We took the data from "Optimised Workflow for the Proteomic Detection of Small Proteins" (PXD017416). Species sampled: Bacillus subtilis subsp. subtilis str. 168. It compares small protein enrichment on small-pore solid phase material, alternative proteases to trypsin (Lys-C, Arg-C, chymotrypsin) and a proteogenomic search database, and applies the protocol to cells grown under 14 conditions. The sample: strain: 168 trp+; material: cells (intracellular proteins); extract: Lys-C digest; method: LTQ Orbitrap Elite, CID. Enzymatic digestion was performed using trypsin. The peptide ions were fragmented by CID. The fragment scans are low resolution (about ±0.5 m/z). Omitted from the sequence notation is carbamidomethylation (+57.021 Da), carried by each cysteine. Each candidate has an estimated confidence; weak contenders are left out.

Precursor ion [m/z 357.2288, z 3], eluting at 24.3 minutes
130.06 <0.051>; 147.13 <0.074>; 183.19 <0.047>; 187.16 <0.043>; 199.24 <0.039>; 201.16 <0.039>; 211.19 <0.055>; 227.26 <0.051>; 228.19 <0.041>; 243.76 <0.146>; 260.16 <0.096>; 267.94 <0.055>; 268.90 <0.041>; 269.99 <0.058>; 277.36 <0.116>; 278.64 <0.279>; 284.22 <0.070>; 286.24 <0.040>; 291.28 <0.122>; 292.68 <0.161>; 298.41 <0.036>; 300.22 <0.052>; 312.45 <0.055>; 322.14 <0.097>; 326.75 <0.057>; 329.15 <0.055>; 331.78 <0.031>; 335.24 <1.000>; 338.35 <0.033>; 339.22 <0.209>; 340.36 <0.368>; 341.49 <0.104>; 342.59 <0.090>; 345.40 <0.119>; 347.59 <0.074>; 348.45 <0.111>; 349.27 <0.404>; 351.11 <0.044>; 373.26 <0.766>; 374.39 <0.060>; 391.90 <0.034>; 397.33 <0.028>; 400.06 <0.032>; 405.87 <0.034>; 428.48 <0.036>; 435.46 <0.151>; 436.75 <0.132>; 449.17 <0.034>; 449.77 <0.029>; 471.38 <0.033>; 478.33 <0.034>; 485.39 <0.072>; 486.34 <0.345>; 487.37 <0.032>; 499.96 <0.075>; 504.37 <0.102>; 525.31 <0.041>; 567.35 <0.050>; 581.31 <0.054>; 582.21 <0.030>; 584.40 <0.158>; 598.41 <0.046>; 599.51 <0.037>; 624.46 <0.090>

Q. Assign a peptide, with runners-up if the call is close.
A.
1) AERNLLLIK, secure

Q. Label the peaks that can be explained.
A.
- 147.13: y1
- 260.16: y2
- 373.26: y3
- 486.34: y4
- 243.76: y4²⁺
- 300.22: y5²⁺
- 435.46: y7²⁺
- 201.16: b2
- 584.40: b5
- 292.68: b5²⁺
- 349.27: b6²⁺
- 339.22: b3-H2O
- 340.36: b6-H2O²⁺
- 329.15: a3
- 374.39: y3 iso1
- 487.37: y4 iso1

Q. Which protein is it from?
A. Large ribosomal subunit protein uL3 (rplC, P42920), residues 181 to 189.

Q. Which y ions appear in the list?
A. y1, y2, y3, y4, y5 and y7.

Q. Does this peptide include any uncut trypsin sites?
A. Count: 1. Location: after R3.

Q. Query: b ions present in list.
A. b2, b5 and b6.